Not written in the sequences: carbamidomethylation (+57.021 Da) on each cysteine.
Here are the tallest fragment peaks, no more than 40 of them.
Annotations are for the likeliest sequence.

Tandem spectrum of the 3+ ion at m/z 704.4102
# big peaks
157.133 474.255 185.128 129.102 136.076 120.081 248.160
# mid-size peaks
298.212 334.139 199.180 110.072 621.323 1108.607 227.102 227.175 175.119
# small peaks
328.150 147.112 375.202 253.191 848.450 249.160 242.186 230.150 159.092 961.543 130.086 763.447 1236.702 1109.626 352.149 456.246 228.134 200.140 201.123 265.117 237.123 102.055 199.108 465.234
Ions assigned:
y1 +K	147.112
y2 +T	248.160
y4 +PE	474.255
y5 +F	621.323
y7 +NL	848.450
y8 +I	961.543
y9 +F	1108.607
y10 +K	1236.702
b2 +AL	185.128
b3 +L	298.212
y1-H2O	129.102
y1-NH3	130.086
y2-H2O	230.150
y4-H2O	456.246
a2	157.133
int PE-CO	199.108
int LL-CO	199.180
int IN-CO	200.140
int LS	201.123
int PE	227.102
int LL	227.175
int IN	228.134
int TY-CO	237.123
int IK	242.186
int TY	265.117
int PET	328.150
int STY-H2O	334.139
int STY	352.149
int FIN	375.202
int LSTY	465.234
immonium E	102.055
immonium F	120.081
immonium Y	136.076
Putative peptide: ALLLSTYIKFINLFPETK (0.99)
Modified residues: none; Theoretical neutral mass: 2110.2078 Da; Precursor mass error: +0.5 ppm; Matched intensity: 90%; Bond coverage: 10 of 17; From protein: AP-2 complex subunit alpha-1 (AP2A1, O95782); Protein's organism: Homo sapiens; Order not fixed by the main ion series: A1-L2, L4-I8, N12-L13, P15-E16

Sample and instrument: Source organism: Homo sapiens. Conditions of this sample: material: primary fibroblasts; treatment: untreated control; extract: cytoplasmic fraction; method: LC-MS/MS data-dependent, Q Exactive, label-free. Protease for the digest: trypsin. Ion dissociation was performed by HCD.